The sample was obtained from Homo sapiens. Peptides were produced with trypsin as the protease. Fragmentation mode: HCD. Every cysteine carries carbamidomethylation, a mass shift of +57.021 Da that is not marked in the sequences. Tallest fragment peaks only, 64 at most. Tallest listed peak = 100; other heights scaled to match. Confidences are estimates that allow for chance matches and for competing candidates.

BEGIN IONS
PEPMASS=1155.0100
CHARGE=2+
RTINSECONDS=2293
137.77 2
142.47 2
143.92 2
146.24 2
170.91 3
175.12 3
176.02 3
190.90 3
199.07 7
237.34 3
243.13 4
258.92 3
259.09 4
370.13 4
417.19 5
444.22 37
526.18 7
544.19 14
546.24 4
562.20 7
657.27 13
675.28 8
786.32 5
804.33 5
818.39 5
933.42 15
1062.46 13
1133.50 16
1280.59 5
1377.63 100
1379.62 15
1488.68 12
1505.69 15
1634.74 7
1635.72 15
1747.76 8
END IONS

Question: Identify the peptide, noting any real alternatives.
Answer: EESSELEQPFAQ(deam)DTSSVGPDR
Match probability: 0.99

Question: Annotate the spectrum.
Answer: y1 +R = 175.12, y4 +GPD = 444.22, y8 = 818.39, y9 +D = 933.42, y10 +Q(deam) = 1062.46, y11 +A = 1133.50, y12 +F = 1280.59, y13 +P = 1377.63, y14 +Q = 1505.69, y15 +E = 1634.74, b2 +EE = 259.09, b5 +SSE = 562.20, b6 +L = 675.28, b7 +E = 804.33, y14-NH3 = 1488.68, b5-H2O = 544.19, b6-H2O = 657.27, b7-H2O = 786.32, internal EL = 243.13, internal SSEL = 417.19

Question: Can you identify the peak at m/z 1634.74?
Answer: What appears at m/z 1634.74 is y15, namely the last 15 residues (EQPFAQDTSSVGPDR), charge 1+.

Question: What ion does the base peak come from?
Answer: The peak at m/z 1377.63 is assigned to y13, which represents the last 13 residues (PFAQDTSSVGPDR), charge 1+.

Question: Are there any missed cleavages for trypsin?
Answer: None were missed.